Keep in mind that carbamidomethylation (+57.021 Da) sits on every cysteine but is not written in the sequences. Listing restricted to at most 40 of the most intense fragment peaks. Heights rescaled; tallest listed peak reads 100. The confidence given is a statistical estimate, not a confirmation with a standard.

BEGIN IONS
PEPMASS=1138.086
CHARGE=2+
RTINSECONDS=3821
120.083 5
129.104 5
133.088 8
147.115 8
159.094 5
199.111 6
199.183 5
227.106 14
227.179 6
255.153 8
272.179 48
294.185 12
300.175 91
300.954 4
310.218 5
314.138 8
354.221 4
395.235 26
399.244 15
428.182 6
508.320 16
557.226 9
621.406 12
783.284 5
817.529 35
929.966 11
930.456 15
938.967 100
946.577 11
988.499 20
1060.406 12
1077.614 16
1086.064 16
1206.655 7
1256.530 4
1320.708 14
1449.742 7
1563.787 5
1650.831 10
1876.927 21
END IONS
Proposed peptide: WLVPESNENEMEPVLLTFK
Estimated confidence: secure
PTMs: none
Calculated monoisotopic mass: 2274.1242 Da
Matched intensity: 90%
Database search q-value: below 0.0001
Measured neutral mass: 2274.157 Da
Residues the ladder does not order: W1-L2, P4-E5, P13-V14
Annotation: immonium F (120.08) | y1-H2O (129.10) | y1 (147.12) | immonium W (159.09) | int(PE-CO) (199.11) | int(LL-CO) (199.18) | int(PE) (227.11) | int(LL) (227.18) | a2 (272.18) | y2 (294.19) | b2 (300.18) | int(LVP) (310.22) | int(PES) (314.14) | y3 (395.24) | b3 (399.24) | int(PESN) (428.18) | y4 (508.32) | int(PESNE) (557.23) | y5 (621.41) | y7 (817.53) | y16-H2O(2+) (929.97) | y16-NH3(2+) (930.46) | y16(2+) (938.97) | y8 (946.58) | y17(2+) (988.50) | y9 (1077.61) | y10 (1206.66) | y11 (1320.71) | y12 (1449.74) | y13 (1563.79) | y14 (1650.83) | y16 (1876.93)

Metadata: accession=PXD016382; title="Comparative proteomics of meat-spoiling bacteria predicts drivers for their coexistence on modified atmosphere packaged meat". The enzyme used for digestion was trypsin. Run on Q Exactive HF-X, fragmented with HCD.